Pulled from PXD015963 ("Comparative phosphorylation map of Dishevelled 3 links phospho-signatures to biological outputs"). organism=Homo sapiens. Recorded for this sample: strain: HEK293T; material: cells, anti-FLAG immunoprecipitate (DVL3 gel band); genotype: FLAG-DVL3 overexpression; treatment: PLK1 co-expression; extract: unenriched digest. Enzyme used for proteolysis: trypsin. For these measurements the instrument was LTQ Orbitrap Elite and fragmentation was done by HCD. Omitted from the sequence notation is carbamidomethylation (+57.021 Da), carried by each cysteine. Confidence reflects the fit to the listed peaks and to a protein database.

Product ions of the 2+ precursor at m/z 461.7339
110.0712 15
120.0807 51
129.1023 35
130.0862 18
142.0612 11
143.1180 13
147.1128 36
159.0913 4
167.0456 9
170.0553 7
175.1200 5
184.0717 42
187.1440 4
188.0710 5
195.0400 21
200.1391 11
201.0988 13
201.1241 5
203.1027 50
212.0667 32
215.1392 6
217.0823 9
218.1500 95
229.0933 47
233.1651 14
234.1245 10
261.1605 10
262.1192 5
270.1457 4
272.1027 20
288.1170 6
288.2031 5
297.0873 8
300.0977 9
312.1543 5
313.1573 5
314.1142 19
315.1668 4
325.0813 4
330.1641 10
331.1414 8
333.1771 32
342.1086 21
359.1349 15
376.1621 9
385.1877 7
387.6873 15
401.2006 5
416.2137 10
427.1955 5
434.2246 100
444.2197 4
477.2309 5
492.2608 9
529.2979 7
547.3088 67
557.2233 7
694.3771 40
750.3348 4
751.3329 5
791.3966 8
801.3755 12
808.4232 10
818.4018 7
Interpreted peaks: 147.1128 = y1, 218.1500 = y2, 333.1771 = y3, 434.2246 = y4, 547.3088 = y5, 694.3771 = y6, 808.4232 = y7, 229.0933 = b2, 376.1621 = b3, 129.1023 = y1-H2O, 130.0862 = y1-NH3, 200.1391 = y2-H2O, 201.1241 = y2-NH3, 315.1668 = y3-H2O, 416.2137 = y4-H2O, 529.2979 = y5-H2O, 791.3966 = y7-NH3, 212.0667 = b2-NH3, 359.1349 = b3-NH3, 201.0988 = a2, 187.1440 = internal-LT-CO, 215.1392 = internal-LT, 217.0823 = internal-TD, 233.1651 = internal-FL-CO, 234.1245 = internal-NF-CO, 261.1605 = internal-FL, 262.1192 = internal-NF, 288.1170 = internal-TDA, 312.1543 = internal-LTD-H2O, 330.1641 = internal-LTD, 401.2006 = internal-LTDA, 477.2309 = internal-FLTD, 120.0807 = imm. F
Proposed peptide: NNFLTDAK (99%)
Calculated mass: 921.4556 Da
Precursor mass error: -2.5 ppm
Share of listed intensity explained: 67%
Bond coverage: 7 of 7
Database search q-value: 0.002
Organism: Homo sapiens
Neutral mass: 921.453 Da
Peptide ends: one end was not made by the enzyme
Stretches of unproven order: none